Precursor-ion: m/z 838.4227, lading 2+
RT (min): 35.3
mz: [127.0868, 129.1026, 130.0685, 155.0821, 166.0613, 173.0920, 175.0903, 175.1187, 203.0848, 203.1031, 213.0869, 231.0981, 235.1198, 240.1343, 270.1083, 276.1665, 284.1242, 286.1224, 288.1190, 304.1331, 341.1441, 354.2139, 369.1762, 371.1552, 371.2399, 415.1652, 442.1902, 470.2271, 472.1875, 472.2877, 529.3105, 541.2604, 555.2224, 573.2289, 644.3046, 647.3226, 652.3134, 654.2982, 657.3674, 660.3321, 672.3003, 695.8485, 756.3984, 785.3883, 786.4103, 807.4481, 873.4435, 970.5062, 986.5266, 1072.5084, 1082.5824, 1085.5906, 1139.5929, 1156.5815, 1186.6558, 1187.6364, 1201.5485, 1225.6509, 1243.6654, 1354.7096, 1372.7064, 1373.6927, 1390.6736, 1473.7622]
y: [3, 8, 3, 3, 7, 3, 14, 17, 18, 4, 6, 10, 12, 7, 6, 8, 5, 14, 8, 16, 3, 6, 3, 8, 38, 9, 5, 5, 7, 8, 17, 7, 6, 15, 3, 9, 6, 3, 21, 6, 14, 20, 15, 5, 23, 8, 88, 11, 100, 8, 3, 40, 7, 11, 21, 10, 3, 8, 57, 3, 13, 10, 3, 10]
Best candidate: MATEGTVLSEQGTPVR
Estimated confidence: confident
Also possible: nothing close
Mods: none
Formula: C69H118N20O26S
Theoretical neutral mass: 1674.8247 Da
Matched intensity: 71%
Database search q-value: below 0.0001
Source protein: 5-oxoprolinase subunit A (pxpA, Q0RG42)
Species: Frankia alni
Observed mass: 1674.831 Da
Order not fixed by the main ion series: M1-A2, G5-T6, P14-V15
Annotation: 155.08 -> AT-H2O internal; 173.09 -> AT internal; 175.09 -> a2; 175.12 -> y1; 203.08 -> b2; 203.10 -> TE-CO internal; 213.09 -> TE-H2O internal; 231.10 -> TE internal; 270.11 -> TEG-H2O internal; 286.12 -> b3-H2O; 288.12 -> TEG internal; 304.13 -> b3; 354.21 -> y3-NH3; 371.24 -> y3; 415.17 -> b4-H2O; 472.19 -> b5-H2O; 472.29 -> y4; 529.31 -> y5; 573.23 -> b6-H2O; 657.37 -> y6; 672.30 -> b7-H2O; 785.39 -> b8-H2O; 786.41 -> y7; 873.44 -> y8; 986.53 -> y9; 1085.59 -> y10; 1225.65 -> y12-H2O; 1243.67 -> y12; 1372.71 -> y13; 1473.76 -> y14

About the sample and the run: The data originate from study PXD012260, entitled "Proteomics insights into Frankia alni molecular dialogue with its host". This one is from Frankia alni ACN14a. Conditions of this sample: strain: ACN14a. Peptides were generated by digestion with trypsin. Acquired on Q Exactive.